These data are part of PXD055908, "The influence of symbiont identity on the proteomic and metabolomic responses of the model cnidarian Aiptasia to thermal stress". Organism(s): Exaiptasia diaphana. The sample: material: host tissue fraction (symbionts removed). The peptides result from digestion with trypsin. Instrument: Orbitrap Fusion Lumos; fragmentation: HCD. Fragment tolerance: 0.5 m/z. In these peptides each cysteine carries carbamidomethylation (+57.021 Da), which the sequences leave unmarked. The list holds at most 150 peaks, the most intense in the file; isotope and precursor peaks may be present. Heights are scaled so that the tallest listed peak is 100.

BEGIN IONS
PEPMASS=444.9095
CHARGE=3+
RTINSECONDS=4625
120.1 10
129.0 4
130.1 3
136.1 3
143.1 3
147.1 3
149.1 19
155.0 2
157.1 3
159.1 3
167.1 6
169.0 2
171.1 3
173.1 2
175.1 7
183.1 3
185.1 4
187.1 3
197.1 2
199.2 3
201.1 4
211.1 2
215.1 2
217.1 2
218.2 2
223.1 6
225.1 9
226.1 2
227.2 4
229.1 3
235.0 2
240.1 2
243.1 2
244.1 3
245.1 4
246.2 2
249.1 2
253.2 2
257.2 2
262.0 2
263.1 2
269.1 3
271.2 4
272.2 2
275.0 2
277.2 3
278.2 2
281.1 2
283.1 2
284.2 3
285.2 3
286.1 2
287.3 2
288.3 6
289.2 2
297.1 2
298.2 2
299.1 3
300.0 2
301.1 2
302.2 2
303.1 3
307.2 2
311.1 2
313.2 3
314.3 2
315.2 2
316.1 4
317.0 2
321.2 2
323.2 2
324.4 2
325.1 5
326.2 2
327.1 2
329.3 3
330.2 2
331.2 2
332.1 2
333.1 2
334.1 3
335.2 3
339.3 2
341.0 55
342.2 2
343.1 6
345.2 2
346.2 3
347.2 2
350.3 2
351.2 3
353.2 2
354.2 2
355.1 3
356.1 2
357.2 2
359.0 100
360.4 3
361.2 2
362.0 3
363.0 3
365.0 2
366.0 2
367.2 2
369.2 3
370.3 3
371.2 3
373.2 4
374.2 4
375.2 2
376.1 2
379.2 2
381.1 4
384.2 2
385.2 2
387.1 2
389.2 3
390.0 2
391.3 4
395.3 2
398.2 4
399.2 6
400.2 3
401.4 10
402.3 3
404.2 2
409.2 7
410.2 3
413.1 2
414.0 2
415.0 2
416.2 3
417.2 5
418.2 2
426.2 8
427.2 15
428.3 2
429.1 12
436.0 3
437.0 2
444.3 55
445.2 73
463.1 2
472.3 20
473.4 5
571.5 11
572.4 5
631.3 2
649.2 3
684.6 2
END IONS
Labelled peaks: 120.1 imm. F, 175.1 y1, 245.1 b2, 288.3 y2, 401.4 y3, 402.3 y3 iso1, 472.3 y4, 473.4 y4 iso1, 571.5 y5, 572.4 y5 iso1
Possible peptides:
1. EDFEGAIVALLR, probability 0.90
PTMs: none
Share of listed intensity explained: 10%
Cleavages seen: 6 of 11
Organism: Exaiptasia diaphana